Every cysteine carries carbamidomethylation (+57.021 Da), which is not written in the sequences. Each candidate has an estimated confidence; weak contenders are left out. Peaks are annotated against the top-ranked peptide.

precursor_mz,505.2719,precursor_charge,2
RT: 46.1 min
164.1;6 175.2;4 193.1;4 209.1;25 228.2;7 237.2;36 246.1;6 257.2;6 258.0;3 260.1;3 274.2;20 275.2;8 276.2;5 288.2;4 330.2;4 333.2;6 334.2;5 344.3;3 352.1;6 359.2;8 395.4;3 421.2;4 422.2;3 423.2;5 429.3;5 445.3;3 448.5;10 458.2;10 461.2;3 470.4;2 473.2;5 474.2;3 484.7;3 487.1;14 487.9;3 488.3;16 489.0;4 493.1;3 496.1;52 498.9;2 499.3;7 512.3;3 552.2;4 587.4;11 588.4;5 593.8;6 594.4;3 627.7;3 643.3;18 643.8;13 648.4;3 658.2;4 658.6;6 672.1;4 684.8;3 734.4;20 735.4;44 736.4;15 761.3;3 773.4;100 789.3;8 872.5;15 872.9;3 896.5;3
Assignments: {"175.2": "y1", "288.2": "y2", "458.2": "y4", "587.4": "y5", "773.4": "y7", "872.5": "y8", "237.2": "b2", "352.1": "b3", "423.2": "b4", "552.2": "b5", "209.1": "a2", "496.1": "parent-H2O^2", "588.4": "y5 M+1"}
Candidate peptides:
- HVDAEGLLR	very strong
Formula: C43H72N14O14
Mass error: -5.9 ppm
Bond coverage: 7 of 8
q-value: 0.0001
Protein's organism: Prymnesium parvum

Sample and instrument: Organism: Prymnesium parvum. Sample conditions: strain: 12B1; material: lyophilized cell pellet; extract: tryptic peptides (urea/SDS lysate). Protease: trypsin. How were the spectra acquired? On Orbitrap Fusion, using CID. Low-resolution MS/MS; allow 0.5 m/z on fragment masses.